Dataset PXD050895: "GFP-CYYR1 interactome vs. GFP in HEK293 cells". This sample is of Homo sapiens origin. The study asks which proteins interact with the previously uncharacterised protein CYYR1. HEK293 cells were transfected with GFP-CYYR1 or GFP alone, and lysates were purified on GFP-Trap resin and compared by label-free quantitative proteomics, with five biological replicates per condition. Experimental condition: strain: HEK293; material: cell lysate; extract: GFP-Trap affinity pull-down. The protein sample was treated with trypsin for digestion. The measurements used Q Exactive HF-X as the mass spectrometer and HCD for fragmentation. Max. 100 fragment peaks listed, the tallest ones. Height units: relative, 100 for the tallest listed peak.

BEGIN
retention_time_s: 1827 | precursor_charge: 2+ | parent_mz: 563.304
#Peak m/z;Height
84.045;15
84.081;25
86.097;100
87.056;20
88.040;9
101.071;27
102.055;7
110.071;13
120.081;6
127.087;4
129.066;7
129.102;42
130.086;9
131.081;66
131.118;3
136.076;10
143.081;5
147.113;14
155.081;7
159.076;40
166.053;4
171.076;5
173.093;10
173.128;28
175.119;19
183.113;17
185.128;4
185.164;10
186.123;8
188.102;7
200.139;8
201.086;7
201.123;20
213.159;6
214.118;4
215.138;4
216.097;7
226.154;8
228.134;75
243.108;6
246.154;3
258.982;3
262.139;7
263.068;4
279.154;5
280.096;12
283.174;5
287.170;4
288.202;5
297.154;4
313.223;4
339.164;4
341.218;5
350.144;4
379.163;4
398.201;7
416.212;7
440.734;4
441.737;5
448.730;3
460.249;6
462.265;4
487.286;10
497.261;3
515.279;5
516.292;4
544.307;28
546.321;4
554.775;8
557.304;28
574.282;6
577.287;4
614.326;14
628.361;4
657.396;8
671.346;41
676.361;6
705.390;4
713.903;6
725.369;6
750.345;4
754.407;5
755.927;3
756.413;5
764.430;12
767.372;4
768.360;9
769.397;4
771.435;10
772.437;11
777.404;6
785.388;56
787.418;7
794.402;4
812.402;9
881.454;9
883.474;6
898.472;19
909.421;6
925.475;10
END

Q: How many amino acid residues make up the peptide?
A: Residues: 12.

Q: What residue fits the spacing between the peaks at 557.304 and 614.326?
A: Difference 57.022, in line with glycine (G) (residue mass 57.021).

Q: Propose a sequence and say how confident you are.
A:
* GAVLNGGPPSTR (almost certain, 99%)

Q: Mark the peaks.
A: 175.12 = y1, 460.25 = y4, 557.30 = y5, 614.33 = y6, 671.35 = y7, 785.39 = y8, 898.47 = y9, 129.07 = b2, 228.13 = b3, 341.22 = b4, 767.37 = y8-H2O, 768.36 = y8-NH3, 881.45 = y9-NH3, 440.73 = y9-H2O^2, 101.07 = a2, 200.14 = a3, 313.22 = a4, 339.16 = int GPPS, 86.10 = imm L/I, 87.06 = imm N
Likely also present: SATGKEVLQNLGPKDK [z=3] - 147.11 = y1, 159.08 = b2, 262.14 = y2, 487.29 = y4, 544.31 = y5, 574.28 = b6, 657.40 = y6, 771.44 = y7